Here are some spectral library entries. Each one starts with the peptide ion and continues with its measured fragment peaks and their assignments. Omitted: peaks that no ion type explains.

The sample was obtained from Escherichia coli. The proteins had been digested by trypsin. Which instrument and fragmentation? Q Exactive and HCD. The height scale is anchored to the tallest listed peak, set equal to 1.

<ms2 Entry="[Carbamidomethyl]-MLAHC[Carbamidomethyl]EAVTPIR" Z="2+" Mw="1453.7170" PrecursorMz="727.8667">
<mzs>110.071 161.074 175.119 181.109 209.104 274.158 298.096 302.153 368.229 373.190 385.254 486.304 498.177 510.252 541.773 577.294 585.370 633.833 656.407 785.450 870.353 945.481 1082.542 1153.576 1266.662</mzs>
<intensities>0.75 0.66 0.35 0.13 0.19 1.00 0.11 0.43 0.14 0.20 0.20 0.15 0.07 0.09 0.35 0.09 0.11 0.06 0.26 0.30 0.06 0.70 0.35 0.50 0.06</intensities>
<assignment>"imm. H" "a1" "y1" "int(AH-CO)" "int(AH)" "a2" "int(HC[Carbamidomethyl])" "b2" "y3-NH3" "b3" "y3" "y4" "int(AHC[Carbamidomethyl]E)" "b4" "y9²⁺" "y10²⁺" "y5" "y11²⁺" "y6" "y7" "b7" "y8" "y9" "y10" "y11"</assignment>
</ms2>
Est. probability: 0.85

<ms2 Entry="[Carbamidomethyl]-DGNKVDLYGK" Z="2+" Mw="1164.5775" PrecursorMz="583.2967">
<mzs>84.081 86.097 87.055 129.102 130.086 136.075 145.061 147.113 186.123 187.108 202.082 204.134 230.077 328.186 344.119 367.197 480.283 488.757 497.275 574.782 595.308 686.307 694.377 822.470</mzs>
<intensities>0.81 0.24 0.07 1.00 0.27 0.55 0.10 0.34 0.18 0.06 0.10 0.70 0.17 0.07 0.05 0.22 0.13 0.05 0.12 0.05 0.15 0.10 0.15 0.07</intensities>
<assignment>"imm. K-NH3" "imm. L/I" "imm. N" "y1-H2O" "y1-NH3" "imm. Y" "a1" "y1" "y2-H2O" "y2-NH3" "a2" "y2" "b2" "int(VDL)" "b3" "y3" "y4" "y9-NH3²⁺" "y9²⁺" "p-NH3²⁺" "y5" "b6" "y6" "y7"</assignment>
</ms2>
Est. probability: 0.90

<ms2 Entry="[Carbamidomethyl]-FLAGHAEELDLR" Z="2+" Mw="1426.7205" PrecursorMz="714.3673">
<mzs>110.071 120.081 158.092 167.093 175.119 177.102 181.108 195.087 209.103 266.124 271.176 288.202 290.186 318.181 389.219 491.751 555.303 583.297 645.355 774.398 845.434 982.491 1039.514 1110.552 1140.531 1223.636</mzs>
<intensities>0.49 0.10 0.05 0.06 0.20 0.97 0.13 0.06 0.34 0.10 0.05 1.00 0.71 0.17 0.05 0.06 0.05 0.06 0.06 0.09 0.22 0.09 0.20 0.38 0.04 0.06</intensities>
<assignment>"imm. H" "imm. F" "y1-NH3" "int(GH-CO)" "y1" "a1" "int(HA-CO)" "int(GH)" "int(HA)" "int(AGH)" "y2-NH3" "y2" "a2" "b2" "b3" "y8²⁺" "a5" "b5" "y5" "y6" "y7" "y8" "y9" "y10" "b10" "y11"</assignment>
</ms2>
Est. probability: 0.85